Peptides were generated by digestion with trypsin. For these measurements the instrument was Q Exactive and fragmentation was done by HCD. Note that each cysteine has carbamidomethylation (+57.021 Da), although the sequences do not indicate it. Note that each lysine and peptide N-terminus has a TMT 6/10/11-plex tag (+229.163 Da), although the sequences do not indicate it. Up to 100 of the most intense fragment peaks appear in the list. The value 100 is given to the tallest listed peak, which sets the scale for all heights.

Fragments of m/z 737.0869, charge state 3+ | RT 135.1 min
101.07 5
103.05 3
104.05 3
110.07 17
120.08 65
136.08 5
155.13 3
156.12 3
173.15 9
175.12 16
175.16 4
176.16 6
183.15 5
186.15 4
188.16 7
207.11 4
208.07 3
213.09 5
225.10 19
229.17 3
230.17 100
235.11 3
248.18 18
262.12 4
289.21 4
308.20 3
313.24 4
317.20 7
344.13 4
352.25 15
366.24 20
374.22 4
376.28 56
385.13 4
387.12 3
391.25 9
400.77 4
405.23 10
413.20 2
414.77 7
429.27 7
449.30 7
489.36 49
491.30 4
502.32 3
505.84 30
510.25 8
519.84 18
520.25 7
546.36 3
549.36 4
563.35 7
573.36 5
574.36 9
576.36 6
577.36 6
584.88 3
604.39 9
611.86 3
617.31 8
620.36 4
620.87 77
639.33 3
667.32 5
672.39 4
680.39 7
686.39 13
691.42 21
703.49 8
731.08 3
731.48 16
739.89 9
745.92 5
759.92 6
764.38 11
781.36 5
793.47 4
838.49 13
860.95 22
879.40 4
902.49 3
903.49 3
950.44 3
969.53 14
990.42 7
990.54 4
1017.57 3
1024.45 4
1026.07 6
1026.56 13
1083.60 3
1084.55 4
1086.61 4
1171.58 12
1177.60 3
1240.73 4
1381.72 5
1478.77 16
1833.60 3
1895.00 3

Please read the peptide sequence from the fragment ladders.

The precursor ion at m/z 737.0869 carries charge 3+, so its neutral mass is 2208.239 Da.

y ladder, starting at 19.018 for water plus a proton, read from the C-terminus:
y1 376.28: +357.26 = K(+229.16)
y2 489.36: +113.08 = L/I
y3 604.39: +115.03 = D
y4 691.42: +87.03 = S
y5 838.49: +147.07 = F
y6 969.53: +131.04 = M
y7 1084.55: +115.02 = D
y8 1171.58: +87.03 = S
y10 1381.72: +210.14 = a mass that would fit L/I + P
y11 1478.77: +97.05 = P
MH+ - last y ion: 730.48 = a gap that this step does not resolve

Stepping through the b ions from the N-terminus, beginning from a proton (1.007):
b1 317.20: +316.19 = S with the terminal +229.16
b2 374.22: +57.02 = G
b3 731.48: +357.26 = K(+229.16)
b 1240.73: +509.25 = a gap that this step does not resolve

Sequence with mass gaps: SGKP{210.14}SDMFSDLK. Each L may be isoleucine.

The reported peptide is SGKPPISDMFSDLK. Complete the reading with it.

The gap of 210.14 is PI, calculated 210.137.
The whole peptide comes to 2208.243 Da, against 2208.239 measured.

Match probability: 99%
Fragment assignments: y1 = 376.28; y2 = 489.36; y3 = 604.39; y4 = 691.42; y5 = 838.49; y6 = 969.53; y7 = 1084.55; y8 = 1171.58; y10 = 1381.72; y11 = 1478.77; y11²⁺ = 739.89; b1 = 317.20; b2 = 374.22; b3 = 731.48; b3²⁺ = 366.24; b4²⁺ = 414.77; b6²⁺ = 519.84; b7²⁺ = 563.35; b8 = 1240.73; b8²⁺ = 620.87; b9²⁺ = 686.39; b10²⁺ = 759.92; b12²⁺ = 860.95; b8-H2O²⁺ = 611.86; a1 = 289.21; a3 = 703.49; precursor-H2O³⁺ = 731.08; int. FS-CO = 207.11; int. FS = 235.11; int. PPI = 308.20; int. PISD = 413.20; int. PPISD = 510.25; immonium M = 104.05; immonium F = 120.08; cleaved tag = 230.17